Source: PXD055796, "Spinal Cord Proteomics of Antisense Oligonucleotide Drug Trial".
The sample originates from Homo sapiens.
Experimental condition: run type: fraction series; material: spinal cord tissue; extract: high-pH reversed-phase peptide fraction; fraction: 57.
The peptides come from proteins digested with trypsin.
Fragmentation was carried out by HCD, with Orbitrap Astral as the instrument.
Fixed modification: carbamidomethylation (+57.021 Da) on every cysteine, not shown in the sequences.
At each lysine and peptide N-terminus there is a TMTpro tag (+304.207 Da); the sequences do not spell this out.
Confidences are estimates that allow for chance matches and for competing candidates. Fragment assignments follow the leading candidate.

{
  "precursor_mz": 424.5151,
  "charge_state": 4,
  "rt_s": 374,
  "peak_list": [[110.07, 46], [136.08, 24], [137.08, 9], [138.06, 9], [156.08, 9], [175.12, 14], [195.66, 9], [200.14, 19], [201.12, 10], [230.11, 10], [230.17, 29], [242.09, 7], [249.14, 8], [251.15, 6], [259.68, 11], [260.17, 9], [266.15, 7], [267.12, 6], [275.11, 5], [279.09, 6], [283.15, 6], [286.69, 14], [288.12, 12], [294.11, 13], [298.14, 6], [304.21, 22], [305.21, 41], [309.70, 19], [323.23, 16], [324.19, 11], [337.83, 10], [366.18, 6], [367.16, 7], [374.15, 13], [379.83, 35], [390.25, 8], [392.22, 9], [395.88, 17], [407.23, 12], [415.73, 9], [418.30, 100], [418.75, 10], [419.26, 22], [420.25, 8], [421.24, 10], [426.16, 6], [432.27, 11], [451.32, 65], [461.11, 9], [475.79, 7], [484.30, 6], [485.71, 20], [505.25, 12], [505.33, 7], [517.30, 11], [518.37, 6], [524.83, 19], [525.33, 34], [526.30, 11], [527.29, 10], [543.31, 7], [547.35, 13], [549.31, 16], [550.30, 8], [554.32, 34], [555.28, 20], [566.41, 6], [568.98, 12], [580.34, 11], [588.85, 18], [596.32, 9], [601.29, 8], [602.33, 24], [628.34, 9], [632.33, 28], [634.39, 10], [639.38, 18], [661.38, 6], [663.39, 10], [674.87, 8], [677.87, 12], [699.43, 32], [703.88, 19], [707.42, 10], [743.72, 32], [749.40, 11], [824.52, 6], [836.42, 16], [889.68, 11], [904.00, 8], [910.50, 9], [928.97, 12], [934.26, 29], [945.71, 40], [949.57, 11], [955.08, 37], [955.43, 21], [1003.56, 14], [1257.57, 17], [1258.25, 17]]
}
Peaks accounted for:
mz,ion
110.07,imm(H)
305.21,tag ion
418.30,b1
418.75,y4^2
451.32,y1
524.83,y6^2
580.34,y7-NH3^2
588.85,y7^2
639.38,y8^2
699.43,y3
949.57,y5
Suggested sequence: ITQVLHFTK (0.99)
Mods: only the fixed ones; Formula: C67[13C]14H133N15[15N]4O19; Precursor mass error: -3.7 ppm; Explained intensity: 24%; Bond coverage: 7 of 8; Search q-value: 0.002; Residues the ladder does not order: F7-T8